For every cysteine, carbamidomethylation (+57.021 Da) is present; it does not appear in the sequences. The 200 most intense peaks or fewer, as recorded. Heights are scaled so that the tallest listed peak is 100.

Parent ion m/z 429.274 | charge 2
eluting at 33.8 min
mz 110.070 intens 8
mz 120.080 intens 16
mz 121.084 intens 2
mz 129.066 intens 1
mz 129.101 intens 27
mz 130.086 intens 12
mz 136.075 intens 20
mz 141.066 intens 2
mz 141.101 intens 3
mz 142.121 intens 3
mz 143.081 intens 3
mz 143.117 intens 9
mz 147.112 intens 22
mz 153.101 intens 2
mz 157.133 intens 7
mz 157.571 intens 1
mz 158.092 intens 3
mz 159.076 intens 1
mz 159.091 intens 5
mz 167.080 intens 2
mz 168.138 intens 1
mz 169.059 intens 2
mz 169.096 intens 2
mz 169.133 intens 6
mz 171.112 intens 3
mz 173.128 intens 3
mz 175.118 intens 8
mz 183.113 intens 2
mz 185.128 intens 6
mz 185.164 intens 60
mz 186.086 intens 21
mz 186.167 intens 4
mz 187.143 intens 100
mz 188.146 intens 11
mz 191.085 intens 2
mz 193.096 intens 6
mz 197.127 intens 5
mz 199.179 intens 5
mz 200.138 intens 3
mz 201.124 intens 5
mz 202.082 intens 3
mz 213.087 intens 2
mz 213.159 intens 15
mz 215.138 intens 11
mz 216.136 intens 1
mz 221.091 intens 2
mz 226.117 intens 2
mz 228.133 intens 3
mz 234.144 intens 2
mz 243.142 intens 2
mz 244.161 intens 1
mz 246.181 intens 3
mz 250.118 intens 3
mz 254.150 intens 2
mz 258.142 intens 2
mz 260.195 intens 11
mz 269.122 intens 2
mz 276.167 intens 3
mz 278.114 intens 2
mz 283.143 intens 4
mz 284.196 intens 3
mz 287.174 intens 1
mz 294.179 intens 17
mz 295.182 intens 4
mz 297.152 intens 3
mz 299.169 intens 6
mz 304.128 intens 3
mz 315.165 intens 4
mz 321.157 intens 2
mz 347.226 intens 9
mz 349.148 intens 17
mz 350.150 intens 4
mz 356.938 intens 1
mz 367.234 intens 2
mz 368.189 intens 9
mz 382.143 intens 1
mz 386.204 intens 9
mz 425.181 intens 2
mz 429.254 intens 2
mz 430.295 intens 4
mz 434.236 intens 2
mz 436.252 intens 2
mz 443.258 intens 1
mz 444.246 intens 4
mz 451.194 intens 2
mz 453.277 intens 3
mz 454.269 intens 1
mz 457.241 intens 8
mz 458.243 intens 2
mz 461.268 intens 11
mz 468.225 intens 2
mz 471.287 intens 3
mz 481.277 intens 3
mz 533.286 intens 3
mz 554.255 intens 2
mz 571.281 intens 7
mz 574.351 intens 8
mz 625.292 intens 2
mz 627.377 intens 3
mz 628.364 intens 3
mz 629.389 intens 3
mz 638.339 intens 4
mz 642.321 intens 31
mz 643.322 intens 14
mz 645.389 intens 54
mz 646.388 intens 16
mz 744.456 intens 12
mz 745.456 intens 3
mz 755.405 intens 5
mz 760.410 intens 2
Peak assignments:
147.11 y1
260.20 y2
347.23 y3
461.27 y4
574.35 y5
645.39 y6
744.46 y7
213.16 b2
284.20 b3
129.10 y1-H2O
130.09 y1-NH3
443.26 y4-H2O
444.25 y4-NH3
627.38 y6-H2O
628.36 y6-NH3
185.16 a2
297.15 int(LNS-H2O)
299.17 int(ALN)
315.17 int(LNS)
186.17 a2 iso1
646.39 y6 iso1
745.46 y7 iso1
Best match: LVALNSLK
Probability correct: 0.99
Alternatives: nothing close
Modifications: none
Calculated mass: 856.5382 Da
Cleavages seen: 7 of 7
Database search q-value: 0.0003
Protein's organism: Homo sapiens
Neutral mass: 856.533 Da

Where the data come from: Species sampled: Homo sapiens. Recorded for this sample: strain: A549; material: cell lysate immunoprecipitate; extract: anti-FLAG immunoprecipitation. The digesting enzyme was trypsin. Spectra were acquired by HCD fragmentation; the instrument was Orbitrap Exploris 480.